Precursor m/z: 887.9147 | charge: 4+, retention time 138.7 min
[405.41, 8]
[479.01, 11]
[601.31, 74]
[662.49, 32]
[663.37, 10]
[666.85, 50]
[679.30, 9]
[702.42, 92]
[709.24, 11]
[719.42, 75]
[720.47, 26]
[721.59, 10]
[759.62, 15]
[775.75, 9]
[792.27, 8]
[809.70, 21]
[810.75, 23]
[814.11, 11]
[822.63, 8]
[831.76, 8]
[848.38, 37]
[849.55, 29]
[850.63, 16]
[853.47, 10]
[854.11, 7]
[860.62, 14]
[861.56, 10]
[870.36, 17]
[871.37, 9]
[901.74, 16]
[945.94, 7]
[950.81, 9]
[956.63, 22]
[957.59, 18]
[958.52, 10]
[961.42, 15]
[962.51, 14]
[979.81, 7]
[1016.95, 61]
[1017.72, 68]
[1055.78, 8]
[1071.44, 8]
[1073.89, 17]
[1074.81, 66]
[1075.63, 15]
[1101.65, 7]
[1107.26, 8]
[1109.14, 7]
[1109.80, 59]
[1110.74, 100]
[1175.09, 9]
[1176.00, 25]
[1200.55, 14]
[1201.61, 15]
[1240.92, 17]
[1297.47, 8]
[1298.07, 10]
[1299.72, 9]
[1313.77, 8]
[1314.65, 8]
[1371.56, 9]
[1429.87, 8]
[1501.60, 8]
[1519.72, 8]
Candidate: [+304.2071]-TQQFFDEMADPDLLEESSSLLEPNEM[+15.9949]GR
Assignment confidence: probable
Could also be: none
Mods: a TMTpro tag on the N-terminus and oxidation on M26
Error: +0.0 ppm
Explained intensity: 38%
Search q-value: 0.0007
Assigned peaks:
- 662.49: b3
- 663.37: b3 13C
- 719.42: y6
- 720.47: y6 13C
- 759.62: b10^2
- 809.70: b4
- 848.38: y7
- 854.11: y15^2
- 901.74: y16-H2O^2
- 956.63: b5
- 961.42: y8
- 1016.95: y18^2
- 1074.81: y9
- 1075.63: y9 13C
- 1109.80: y20^2
- 1175.09: y21^2
- 1200.55: b7
- 1297.47: y23^2
- 1313.77: b8-H2O

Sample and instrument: The sample derives from Mus musculus. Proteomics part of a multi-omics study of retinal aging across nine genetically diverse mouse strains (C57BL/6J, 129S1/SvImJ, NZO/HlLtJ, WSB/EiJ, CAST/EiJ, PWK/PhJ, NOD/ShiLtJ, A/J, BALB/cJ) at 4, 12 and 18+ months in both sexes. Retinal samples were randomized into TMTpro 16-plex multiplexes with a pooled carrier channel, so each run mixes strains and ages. Experimental condition: material: retina; mixed conditions: nine mouse strains at 4, 12 and 18 months, both sexes, plus pooled carrier channel. Proteolysis: trypsin. Acquisition details: instrument Orbitrap Eclipse, fragmentation CID. Fragment tolerance: 0.5 m/z.